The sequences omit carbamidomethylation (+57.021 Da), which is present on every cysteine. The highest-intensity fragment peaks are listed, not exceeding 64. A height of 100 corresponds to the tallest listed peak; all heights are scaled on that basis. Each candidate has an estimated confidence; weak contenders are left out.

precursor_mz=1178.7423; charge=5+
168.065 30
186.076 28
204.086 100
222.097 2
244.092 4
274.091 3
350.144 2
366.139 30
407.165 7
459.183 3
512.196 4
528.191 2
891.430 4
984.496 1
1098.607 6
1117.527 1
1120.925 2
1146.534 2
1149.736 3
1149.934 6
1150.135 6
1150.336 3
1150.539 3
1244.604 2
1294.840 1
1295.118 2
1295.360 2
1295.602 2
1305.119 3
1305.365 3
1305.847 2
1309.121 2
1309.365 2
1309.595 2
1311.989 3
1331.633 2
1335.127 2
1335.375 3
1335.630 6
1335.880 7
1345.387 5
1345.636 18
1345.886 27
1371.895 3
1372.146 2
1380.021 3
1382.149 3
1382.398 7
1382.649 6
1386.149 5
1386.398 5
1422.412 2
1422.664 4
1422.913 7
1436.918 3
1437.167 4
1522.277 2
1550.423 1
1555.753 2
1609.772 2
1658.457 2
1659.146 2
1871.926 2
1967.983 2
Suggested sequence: unassigned

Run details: Enzyme: trypsin. Acquired with HCD fragmentation.